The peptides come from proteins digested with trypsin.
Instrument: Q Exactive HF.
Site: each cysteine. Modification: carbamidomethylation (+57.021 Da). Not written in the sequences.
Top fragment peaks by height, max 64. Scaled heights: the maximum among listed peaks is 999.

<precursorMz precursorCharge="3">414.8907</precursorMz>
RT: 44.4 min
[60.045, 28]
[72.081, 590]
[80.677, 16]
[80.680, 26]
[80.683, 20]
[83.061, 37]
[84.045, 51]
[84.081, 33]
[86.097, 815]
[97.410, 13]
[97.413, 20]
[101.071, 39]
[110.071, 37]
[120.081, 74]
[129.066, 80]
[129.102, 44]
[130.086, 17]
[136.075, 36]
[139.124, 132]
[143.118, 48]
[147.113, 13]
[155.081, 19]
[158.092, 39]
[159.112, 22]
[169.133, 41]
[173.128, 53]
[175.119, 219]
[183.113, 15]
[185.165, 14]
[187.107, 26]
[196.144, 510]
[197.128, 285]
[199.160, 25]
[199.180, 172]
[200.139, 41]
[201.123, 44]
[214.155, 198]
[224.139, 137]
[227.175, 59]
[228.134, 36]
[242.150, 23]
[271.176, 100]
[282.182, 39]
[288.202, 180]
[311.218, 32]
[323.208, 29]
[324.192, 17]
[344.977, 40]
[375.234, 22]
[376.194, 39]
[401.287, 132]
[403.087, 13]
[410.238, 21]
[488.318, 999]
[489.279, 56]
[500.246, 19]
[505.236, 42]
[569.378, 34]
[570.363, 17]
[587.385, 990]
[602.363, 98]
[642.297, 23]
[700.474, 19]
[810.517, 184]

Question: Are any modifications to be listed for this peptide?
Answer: Nope.

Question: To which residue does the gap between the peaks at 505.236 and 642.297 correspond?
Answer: The spacing comes out at 137.061. That corresponds to histidine (H), residue mass 137.059.

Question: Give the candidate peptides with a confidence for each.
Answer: LINLFHESNR [confident]

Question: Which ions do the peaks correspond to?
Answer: imm. S 60.045; imm. E-H2O 84.045; imm. L/I 86.097; imm. H 110.071; imm. F 120.081; y1-NH3 158.092; y1 175.119; a2 199.180; b2 227.175; b3-H2O 323.208; b3-NH3 324.192; y3 376.194; y4 505.236; y5 642.297
Probable second peptide in the scan: QIVSILR [z=2] - b2 242.150; y2 288.202; y3 401.287; y4 488.318; y5 587.385; y6 700.474